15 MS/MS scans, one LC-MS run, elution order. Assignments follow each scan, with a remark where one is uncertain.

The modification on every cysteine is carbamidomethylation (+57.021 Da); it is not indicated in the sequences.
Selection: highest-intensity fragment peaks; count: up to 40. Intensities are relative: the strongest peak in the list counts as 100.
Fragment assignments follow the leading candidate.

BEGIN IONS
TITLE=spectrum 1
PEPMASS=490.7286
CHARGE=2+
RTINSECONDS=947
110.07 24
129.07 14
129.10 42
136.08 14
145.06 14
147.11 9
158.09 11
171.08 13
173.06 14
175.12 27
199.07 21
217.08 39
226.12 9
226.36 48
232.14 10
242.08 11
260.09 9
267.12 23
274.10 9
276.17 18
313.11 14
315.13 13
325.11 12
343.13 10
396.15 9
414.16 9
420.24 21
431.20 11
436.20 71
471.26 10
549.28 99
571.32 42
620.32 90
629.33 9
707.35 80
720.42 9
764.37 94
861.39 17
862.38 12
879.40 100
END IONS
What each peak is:
internal-GS 145.06
y(1)-NH3 158.09
internal-N[+0.9840]G 173.06
y(1) 175.12
b(2)-H2O 199.07
b(2) 217.08
internal-N[+0.9840]GS-H2O 242.08
internal-N[+0.9840]GS 260.09
b(3) 274.10
y(2) 276.17
b(4)-H2O 343.13
b(5)-H2O 414.16
y(8)-H2O²⁺ 431.20
y(3) 436.20
y(4) 549.28
y(5) 620.32
y(6) 707.35
y(7) 764.37
y(8)-H2O 861.39
y(8)-NH3 862.38
y(8) 879.40
First choice: TN[+0.9840]GSALCTR (99%)
Calculated monoisotopic mass: 979.4393 Da; Intensity explained: 69%; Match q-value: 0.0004; Source protein: Protein flightless-1 homolog (FLII, Q13045); Taxon: Homo sapiens; Stretches of unproven order: none

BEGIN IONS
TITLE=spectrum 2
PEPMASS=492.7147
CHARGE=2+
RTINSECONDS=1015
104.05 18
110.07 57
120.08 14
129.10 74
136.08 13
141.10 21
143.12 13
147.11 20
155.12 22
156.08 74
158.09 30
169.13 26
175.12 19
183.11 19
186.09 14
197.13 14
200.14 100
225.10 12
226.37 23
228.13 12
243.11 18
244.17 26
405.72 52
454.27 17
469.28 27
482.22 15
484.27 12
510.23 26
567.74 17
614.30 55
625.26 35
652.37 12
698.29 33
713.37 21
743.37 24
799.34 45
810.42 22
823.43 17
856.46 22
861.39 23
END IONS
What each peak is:
imm(F) 120.08
a(2) 158.09
y(1) 175.12
b(2) 186.09
y(3) 482.22
y(5) 698.29
y(6) 799.34
First choice: NATSEFCR (70%)

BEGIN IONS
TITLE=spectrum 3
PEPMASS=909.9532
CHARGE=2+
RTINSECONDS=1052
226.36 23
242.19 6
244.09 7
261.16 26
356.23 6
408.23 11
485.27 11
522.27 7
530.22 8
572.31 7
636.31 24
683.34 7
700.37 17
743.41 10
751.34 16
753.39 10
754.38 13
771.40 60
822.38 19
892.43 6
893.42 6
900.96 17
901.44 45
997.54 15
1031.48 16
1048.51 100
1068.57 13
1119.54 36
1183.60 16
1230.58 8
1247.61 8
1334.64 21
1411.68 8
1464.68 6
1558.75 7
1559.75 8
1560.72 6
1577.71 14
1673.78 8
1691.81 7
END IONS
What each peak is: -
First choice: no confident match

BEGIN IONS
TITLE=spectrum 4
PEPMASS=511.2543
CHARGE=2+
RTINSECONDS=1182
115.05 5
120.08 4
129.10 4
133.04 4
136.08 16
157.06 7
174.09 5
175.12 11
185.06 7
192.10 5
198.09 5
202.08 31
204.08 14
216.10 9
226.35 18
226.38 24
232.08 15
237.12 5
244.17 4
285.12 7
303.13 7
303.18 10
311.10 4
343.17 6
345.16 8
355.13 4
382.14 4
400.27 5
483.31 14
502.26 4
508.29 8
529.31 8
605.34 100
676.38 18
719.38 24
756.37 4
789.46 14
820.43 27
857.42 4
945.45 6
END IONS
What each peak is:
imm(F) 120.08
a(2) 174.09
y(1) 175.12
b(2)-NH3 185.06
internal-NT-H2O 198.09
b(2) 202.08
internal-NT 216.10
b(3)-H2O 285.12
b(3) 303.13
y(5)²⁺ 303.18
y(4) 508.29
y(5) 605.34
y(6) 719.38
y(7) 820.43
First choice: SNTNPSFVR (99%)
Calculated monoisotopic mass: 1020.4989 Da; Intensity explained: 53%; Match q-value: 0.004; Source protein: Myosin-14 (MYH14, Q7Z406); Taxon: Homo sapiens; Peptide ends: one end was not made by the enzyme; Stretches of unproven order: S1-N2, S6-V8

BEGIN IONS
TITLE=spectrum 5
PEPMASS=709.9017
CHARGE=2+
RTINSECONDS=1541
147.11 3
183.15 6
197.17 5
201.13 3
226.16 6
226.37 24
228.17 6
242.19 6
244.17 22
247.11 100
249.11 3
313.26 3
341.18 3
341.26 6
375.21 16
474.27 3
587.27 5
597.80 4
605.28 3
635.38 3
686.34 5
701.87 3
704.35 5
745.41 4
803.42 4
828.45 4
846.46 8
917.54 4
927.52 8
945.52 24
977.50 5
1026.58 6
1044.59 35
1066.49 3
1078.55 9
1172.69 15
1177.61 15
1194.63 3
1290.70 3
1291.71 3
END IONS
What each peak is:
internal-VT 201.13
internal-KP 226.16
internal-VK 228.17
b(2) 242.19
y(2) 247.11
a(3) 313.26
b(3) 341.26
y(3) 375.21
y(4) 474.27
b(12)²⁺ 635.38
b(7) 745.41
b(8)-H2O 828.45
b(8) 846.46
a(9) 917.54
b(9)-H2O 927.52
b(9) 945.52
y(9) 977.50
b(10)-H2O 1026.58
b(10) 1044.59
y(10) 1078.55
b(11) 1172.69
y(11) 1177.61
y(12) 1290.70
y(12) isotope 1291.71
First choice: KIVTSSETVVKPM (99%)
Calculated monoisotopic mass: 1417.7851 Da; Intensity explained: 75%; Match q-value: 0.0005; Source protein: Unconventional myosin-Vc (MYO5C, Q9NQX4); Taxon: Homo sapiens; Peptide ends: one end was not made by the enzyme; Stretches of unproven order: S5-E7

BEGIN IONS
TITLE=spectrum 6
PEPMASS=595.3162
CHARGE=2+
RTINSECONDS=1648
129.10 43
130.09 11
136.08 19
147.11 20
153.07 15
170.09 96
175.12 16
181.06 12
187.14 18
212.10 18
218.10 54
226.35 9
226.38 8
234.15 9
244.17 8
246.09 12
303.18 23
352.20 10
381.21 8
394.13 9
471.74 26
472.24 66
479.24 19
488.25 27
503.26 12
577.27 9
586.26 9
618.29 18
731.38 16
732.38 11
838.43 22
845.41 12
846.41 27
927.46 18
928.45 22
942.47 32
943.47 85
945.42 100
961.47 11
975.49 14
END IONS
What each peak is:
y(1)-H2O 129.10
y(1)-NH3 130.09
y(1) 147.11
a(2) 187.14
y(2) 234.15
b(3) 352.20
y(3) 381.21
y(8)-H2O²⁺ 479.24
y(8)²⁺ 488.25
y(7) 838.43
y(8) 975.49
First choice: TLHTQLDFSK (99%)
Calculated monoisotopic mass: 1188.6139 Da; Intensity explained: 20%; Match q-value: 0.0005; Source protein: Rho guanine nucleotide exchange factor 16 (ARHGEF16, Q5VV41); Taxon: Homo sapiens; Peptide ends: one end was not made by the enzyme; Stretches of unproven order: T1-L2, T4-D7

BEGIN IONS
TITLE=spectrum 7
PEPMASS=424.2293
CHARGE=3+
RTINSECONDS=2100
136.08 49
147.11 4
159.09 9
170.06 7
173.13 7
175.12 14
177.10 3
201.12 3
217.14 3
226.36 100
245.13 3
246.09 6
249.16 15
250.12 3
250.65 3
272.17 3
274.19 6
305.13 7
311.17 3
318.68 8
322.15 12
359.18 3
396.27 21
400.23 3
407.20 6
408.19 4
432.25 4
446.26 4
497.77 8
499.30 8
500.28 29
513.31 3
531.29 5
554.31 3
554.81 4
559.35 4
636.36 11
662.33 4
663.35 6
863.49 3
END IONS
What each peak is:
imm(Y) 136.08
y(1) 175.12
a(2) 249.16
y(2) 272.17
y(5)²⁺ 318.68
internal-LMN 359.18
y(3) 400.23
y(7)²⁺ 432.25
y(8)²⁺ 497.77
y(4) 499.30
y(9)²⁺ 554.31
y(9)²⁺ isotope 554.81
y(5) 636.36
y(7) 863.49
First choice: YLMNIHVQPR (99%)
Calculated monoisotopic mass: 1269.6652 Da; Intensity explained: 34%; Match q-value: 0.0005; Peptide ends: one end was not made by the enzyme; Stretches of unproven order: N4-I5

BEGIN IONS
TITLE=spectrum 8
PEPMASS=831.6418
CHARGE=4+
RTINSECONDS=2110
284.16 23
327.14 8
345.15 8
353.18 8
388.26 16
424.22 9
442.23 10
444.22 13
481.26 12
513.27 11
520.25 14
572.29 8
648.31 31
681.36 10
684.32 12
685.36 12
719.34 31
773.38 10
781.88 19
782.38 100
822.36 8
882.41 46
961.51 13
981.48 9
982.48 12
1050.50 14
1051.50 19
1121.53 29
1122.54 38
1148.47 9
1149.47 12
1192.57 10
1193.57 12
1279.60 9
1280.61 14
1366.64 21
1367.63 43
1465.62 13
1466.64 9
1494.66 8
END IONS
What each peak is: -
First choice: unknown

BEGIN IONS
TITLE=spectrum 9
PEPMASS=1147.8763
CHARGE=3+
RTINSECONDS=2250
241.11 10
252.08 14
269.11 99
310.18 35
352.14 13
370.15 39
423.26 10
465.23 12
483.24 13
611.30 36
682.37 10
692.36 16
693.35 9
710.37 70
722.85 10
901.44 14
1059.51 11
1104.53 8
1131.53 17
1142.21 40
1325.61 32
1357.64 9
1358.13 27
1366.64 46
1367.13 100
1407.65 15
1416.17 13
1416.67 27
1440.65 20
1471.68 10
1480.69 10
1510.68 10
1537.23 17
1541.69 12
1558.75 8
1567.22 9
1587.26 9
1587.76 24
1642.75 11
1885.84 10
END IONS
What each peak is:
a(2) 241.11
b(2) 269.11
y(2) 310.18
b(3)-H2O 352.14
b(3) 370.15
y(3) 423.26
b(4)-H2O 465.23
b(4) 483.24
b(5) 611.30
a(6) 682.37
b(6)-H2O 692.36
b(6) 710.37
b(13)²⁺ 722.85
y(7) 901.44
y(9) 1131.53
prec-NH3³⁺ 1142.21
y(11) 1325.61
y(24)-H2O²⁺ 1357.64
y(24)-NH3²⁺ 1358.13
y(24)²⁺ 1366.64
y(24)²⁺ isotope 1367.13
y(25)-NH3²⁺ 1407.65
y(25)²⁺ 1416.17
y(25)²⁺ isotope 1416.67
y(12) 1440.65
y(26)-NH3²⁺ 1471.68
y(13) 1541.69
y(28)²⁺ 1587.26
y(28)²⁺ isotope 1587.76
y(14) 1642.75
First choice: MHTLQVPENHSVALNQTTN[+0.9840]GHTESNNYIYK (90%)
Calculated monoisotopic mass: 3440.6055 Da; Intensity explained: 88%; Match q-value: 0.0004; Source protein: Protein FAM83B (FAM83B, Q5T0W9); Taxon: Homo sapiens; Stretches of unproven order: M1-H2, P7-A13, L14-Q16, G20-H21, T22-E23, S24-Y27, Y29-K30

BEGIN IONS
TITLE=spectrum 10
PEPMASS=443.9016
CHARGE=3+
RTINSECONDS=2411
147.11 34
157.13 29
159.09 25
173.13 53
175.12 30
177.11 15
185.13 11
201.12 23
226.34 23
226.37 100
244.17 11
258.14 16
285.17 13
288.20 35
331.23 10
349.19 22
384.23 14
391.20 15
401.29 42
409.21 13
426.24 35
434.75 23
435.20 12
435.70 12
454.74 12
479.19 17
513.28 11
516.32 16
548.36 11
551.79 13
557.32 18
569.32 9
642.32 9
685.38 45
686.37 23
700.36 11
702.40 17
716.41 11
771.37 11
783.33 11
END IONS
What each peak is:
y(1) 175.12
y(2) 288.20
b(3) 384.23
y(3) 401.29
y(4) 548.36
y(9)²⁺ 551.79
y(6) 716.41
First choice: NIRDDE[-18.0106]GFIIR (30%) or NIRDD[-18.0106]EGFIIR (30%) or NIRD[-18.0106]DEGFIIR (30%)
The peaks do not settle the modification site.
Source protein: Unconventional myosin-VI (MYO6, Q9UM54); Taxon: Homo sapiens

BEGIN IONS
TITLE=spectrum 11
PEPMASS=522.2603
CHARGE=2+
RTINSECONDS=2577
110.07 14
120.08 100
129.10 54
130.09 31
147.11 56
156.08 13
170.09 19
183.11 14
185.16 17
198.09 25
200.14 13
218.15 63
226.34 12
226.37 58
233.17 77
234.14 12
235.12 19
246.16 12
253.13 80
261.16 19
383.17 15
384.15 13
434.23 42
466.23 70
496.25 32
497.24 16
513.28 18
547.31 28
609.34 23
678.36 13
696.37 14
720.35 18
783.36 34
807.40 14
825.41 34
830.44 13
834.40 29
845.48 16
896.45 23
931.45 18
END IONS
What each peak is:
imm(H) 110.07
imm(F) 120.08
y(1) 156.08
a(2) 233.17
y(2)-H2O 235.12
y(2) 253.13
b(2) 261.16
y(7) 783.36
y(8) 896.45
First choice: FLNDTSLPH (98%)
Calculated monoisotopic mass: 1042.5084 Da; Intensity explained: 32%; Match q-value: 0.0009; Source protein: Unconventional myosin-Ib (MYO1B, O43795); Taxon: Homo sapiens; Peptide ends: one end was not made by the enzyme; Stretches of unproven order: N3-L7

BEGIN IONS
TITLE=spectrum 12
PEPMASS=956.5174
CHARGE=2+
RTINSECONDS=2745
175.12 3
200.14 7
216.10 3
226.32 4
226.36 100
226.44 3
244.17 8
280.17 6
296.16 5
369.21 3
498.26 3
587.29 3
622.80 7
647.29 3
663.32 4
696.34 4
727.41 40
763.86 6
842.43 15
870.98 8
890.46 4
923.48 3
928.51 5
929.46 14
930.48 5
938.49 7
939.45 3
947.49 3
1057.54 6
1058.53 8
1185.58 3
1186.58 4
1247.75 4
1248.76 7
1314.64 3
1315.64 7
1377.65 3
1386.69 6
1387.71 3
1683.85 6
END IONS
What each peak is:
y(1) 175.12
a(2) 200.14
internal-GAS 216.10
internal-PPT 296.16
internal-PSLA 369.21
y(7) 727.41
y(8) 842.43
y(9) 929.46
y(11) 1057.54
y(12) 1185.58
y(12) isotope 1186.58
First choice: NLPSLAKQGASDPPTVASR at M+3 (75%)

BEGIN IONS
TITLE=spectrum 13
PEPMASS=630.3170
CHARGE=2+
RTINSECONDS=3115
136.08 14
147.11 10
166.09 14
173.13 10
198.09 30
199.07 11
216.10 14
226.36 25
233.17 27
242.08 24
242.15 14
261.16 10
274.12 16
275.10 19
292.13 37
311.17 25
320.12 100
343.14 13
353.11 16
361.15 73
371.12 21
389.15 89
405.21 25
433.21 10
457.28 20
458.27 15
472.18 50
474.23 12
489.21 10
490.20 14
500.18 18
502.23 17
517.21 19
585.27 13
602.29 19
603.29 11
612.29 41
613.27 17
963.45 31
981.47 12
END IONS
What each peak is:
y(1) 166.09
y(2)-H2O 261.16
b(9)-H2O 963.45
b(9) 981.47
First choice: VHQLEDTASIF (60%)

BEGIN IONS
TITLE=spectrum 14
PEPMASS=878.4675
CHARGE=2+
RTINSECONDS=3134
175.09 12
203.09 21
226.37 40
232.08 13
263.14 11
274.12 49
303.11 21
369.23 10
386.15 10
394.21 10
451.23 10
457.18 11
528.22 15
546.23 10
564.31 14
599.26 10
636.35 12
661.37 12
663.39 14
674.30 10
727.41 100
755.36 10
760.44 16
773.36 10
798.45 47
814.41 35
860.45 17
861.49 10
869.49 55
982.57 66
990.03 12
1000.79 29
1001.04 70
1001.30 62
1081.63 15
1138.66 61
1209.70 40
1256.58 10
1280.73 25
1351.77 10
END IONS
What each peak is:
b(2) 232.08
b(3) 303.11
b(4)-H2O 386.15
b(6)-H2O 528.22
b(6) 546.23
b(7)-H2O 599.26
b(8) 674.30
y(7) 727.41
b(9)-H2O 755.36
b(9) 773.36
y(8) 798.45
y(9) 869.49
y(10) 982.57
y(11) 1081.63
y(12) 1138.66
y(13) 1209.70
y(14) 1280.73
y(15) 1351.77
First choice: CAATAAAGVLAAPPALSSR at M+1 (99%)
Calculated monoisotopic mass: 1753.9145 Da; Intensity explained: 52%; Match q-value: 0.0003; Source protein: Isoform 4 of Endosomal transmembrane epsin interactor 1 (ENTREP1, Q15884-4); Taxon: Homo sapiens; Stretches of unproven order: C1-A2, P13-R19

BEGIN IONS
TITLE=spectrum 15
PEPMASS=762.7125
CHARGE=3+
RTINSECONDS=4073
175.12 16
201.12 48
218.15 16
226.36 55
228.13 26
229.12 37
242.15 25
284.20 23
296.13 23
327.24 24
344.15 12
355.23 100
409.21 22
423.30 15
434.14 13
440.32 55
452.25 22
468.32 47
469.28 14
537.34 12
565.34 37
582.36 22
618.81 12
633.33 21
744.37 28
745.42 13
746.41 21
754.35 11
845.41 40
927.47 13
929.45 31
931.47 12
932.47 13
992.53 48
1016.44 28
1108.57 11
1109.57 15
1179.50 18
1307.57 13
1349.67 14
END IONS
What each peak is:
a(2) 201.12
b(2) 229.12
y(14)²⁺ 845.41
y(16)²⁺ 929.45
y(11) 1349.67
First choice: IDISPAPENPHFCLSPELLH (60%)

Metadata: Sample from Homo sapiens. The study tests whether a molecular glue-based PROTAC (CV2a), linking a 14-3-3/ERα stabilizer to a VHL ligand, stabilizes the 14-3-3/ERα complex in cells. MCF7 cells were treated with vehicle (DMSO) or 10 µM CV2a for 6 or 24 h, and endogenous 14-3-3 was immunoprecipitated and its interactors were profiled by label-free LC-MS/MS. Pan-14-3-3 antibody immunoprecipitation from 1 mg lysate on protein A/G magnetic beads, on-bead trypsin digestion, C18 desalting; nanoLC C18 50 cm, 68 min gradient, Orbitrap Exploris 480, DDA HCD positive mode. Sample conditions: strain: MCF7; material: cells; extract: pan-14-3-3 immunoprecipitation. The digesting enzyme was trypsin. Instrument: Orbitrap Exploris 480 (fragmentation by HCD).